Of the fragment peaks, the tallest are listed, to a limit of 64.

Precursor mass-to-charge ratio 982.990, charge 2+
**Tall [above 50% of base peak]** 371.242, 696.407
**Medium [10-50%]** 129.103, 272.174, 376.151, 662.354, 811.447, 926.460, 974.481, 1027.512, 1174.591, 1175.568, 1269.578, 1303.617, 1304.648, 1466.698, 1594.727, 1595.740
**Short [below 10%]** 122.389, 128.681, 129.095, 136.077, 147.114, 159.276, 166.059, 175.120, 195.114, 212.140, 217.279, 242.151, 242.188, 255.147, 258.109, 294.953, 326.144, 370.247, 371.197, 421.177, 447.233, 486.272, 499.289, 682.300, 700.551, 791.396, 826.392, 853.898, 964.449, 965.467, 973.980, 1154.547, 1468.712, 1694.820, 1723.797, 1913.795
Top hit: KIQEYEFTDDPIDVPR (prob. 99%)
Mods: none
Monoisotopic mass: 1963.9527 Da
Share of listed intensity explained: 81%
Backbone bonds with an ion: 13 of 15
Precursor neutral mass: 1963.965 Da
Order not fixed by the main ion series: K1-I2, P11-I12
Interpreted peaks: y6 (696.41); y3 (371.24); b10 (1269.58); y2 (272.17); y12 (1466.70); y10 (1174.59); y11 (1303.62); y7 (811.45); y13 (1595.74); y9 (1027.51); b13 (1594.73); b5 (662.35); prec-NH3++ (974.48); y8 (926.46); y4 (486.27); b9 (1154.55); b6 (791.40); b3 (370.25); internal QE (258.11); b4 (499.29); prec-H2O++ (973.98); y14 (1723.80); internal IQE (371.20); y1 (175.12); y14-NH3++ (853.90); internal IQ (242.15); b2 (242.19); y2-NH3 (255.15); internal QEY (421.18); imm Y (136.08)

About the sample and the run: Sample source (organism): Homo sapiens. Fragmentation was carried out by HCD.